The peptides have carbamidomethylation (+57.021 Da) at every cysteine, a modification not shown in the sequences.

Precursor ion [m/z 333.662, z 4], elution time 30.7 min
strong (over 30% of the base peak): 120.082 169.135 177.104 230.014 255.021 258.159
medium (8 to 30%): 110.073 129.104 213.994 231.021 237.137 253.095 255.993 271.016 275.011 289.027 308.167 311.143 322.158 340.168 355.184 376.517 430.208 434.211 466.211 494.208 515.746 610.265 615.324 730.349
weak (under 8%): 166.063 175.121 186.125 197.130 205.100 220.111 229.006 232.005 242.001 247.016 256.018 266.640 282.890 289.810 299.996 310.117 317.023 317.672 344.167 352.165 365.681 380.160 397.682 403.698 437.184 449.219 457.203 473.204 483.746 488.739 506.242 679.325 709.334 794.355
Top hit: GFPVHDGKGDM[Oxidation]R
Conf.: 99%
Chemical formula: C56H86N18O18S | Intensity explained: 66% | Protein match: Heme oxygenase 2 (HMOX2, P30519) | Position in protein: 252-263 | Precursor neutral mass: 1330.619 Da
Explained peaks:
- imm(H), 110.073
- imm(F), 120.082
- PV-CO internal, 169.135
- y1+, 175.121
- a2+, 177.104
- GK internal, 186.125
- PV internal, 197.130
- b2+, 205.100
- VH internal, 237.137
- HD internal, 253.095
- y2-CH4SO+, 258.159
- y6-CH4SO++, 308.167
- HDG internal, 310.117
- y8+++, 311.143
- y2+, 322.158
- y6++, 340.168
- y9+++, 344.167
- VHD internal, 352.165
- y7-CH4SO++, 365.681
- y10+++, 376.517
- y7++, 397.682
- y4-CH4SO+, 430.208
- y8-CH4SO++, 434.211
- y3+, 437.184
- PVHD internal, 449.219
- y8-H2O++, 457.203
- y8++, 466.211
- y9-CH4SO++, 483.746
- y4+, 494.208
- PVHDG internal, 506.242
- y9++, 515.746
- y6-CH4SO+, 615.324
- y6+, 679.325
- y7+, 794.355

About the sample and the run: Sample from Homo sapiens. Acquired with HCD fragmentation.